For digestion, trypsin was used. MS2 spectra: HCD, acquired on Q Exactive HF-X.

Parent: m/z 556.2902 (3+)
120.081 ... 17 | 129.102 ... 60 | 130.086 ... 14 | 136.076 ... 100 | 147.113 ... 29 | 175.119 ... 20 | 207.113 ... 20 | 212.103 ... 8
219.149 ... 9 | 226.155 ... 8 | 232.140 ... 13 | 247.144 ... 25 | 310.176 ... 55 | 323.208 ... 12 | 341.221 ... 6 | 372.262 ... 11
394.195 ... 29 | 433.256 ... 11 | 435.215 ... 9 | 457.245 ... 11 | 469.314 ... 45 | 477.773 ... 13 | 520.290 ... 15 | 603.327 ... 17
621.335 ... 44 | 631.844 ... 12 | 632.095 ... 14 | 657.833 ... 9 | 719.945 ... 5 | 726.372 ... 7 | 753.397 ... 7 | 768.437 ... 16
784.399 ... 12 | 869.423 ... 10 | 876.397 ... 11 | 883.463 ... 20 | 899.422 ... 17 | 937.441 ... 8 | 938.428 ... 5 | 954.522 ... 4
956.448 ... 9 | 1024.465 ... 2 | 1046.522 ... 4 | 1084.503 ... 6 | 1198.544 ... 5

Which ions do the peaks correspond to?
147.11 → y1 +K
372.26 → y3 +PK
469.31 → y4 +P
768.44 → y7 +GQN
883.46 → y8 +D
1046.52 → y9 +Y
433.26 → b3 +RYL
520.29 → b4 +S
621.34 → b5 +T
784.40 → b6 +Y
899.42 → b7 +D
956.45 → b8 +G
1084.50 → b9 +Q
1198.54 → b10 +N
129.10 → y1-H2O
130.09 → y1-NH3
603.33 → b5-H2O
938.43 → b8-H2O
212.10 → NP internal
226.16 → PK internal
323.21 → PPK internal
136.08 → Imm-Y

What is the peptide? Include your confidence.
RYLSTYDGQNPPKK (0.99)

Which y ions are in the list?
y1, y3, y4, y7, y8 and y9.